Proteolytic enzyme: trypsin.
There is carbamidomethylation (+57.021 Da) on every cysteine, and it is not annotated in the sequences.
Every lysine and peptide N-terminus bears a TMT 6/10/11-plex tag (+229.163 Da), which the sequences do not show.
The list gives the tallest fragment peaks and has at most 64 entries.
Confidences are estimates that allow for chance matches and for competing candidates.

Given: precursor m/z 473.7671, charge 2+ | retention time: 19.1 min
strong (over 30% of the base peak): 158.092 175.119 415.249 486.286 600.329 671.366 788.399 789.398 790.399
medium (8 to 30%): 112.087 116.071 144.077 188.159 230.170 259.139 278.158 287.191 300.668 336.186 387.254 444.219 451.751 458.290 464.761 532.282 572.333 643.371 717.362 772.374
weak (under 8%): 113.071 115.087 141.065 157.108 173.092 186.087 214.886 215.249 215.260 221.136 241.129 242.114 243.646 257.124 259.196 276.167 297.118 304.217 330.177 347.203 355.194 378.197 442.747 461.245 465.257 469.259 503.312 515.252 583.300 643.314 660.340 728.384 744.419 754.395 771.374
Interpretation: GQANATR
P(correct): 0.99
Mods: only the fixed ones | Chemical formula: C35[13C]4H68N13[15N]O13 | Monoisotopic mass: 945.5195 Da | Precursor error: +0.2 ppm | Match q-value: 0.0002 | Protein match: Microtubule-associated protein tau (MAPT, P10636) | Residues the ladder does not order: none
Peaks accounted for:
y1+	175.119
b4+	600.329
b2+	415.249
b5+	671.366
b3+	486.286
y1-NH3+	158.092
whole tag	230.170
a5+	643.371
y2-NH3+	259.139
imm. R-NH3	112.087
b1+	287.191
a3+	458.290
a2+	387.254
y5+	532.282
y4-NH3+	444.219
parent-H2O++	464.761
a4+	572.333
int(AN)	186.087
y2+	276.167
int(ANA)	257.124
a1+	259.196
y4+	461.245
y3+	347.203
y6+	660.340
parent-NH3++	465.257
b6-H2O+	754.395
int(AT)	173.092
b3-NH3+	469.259
y1-H2O+	157.108
y6-NH3+	643.314
b4-NH3+	583.300
y3-NH3+	330.177
y5-NH3+	515.252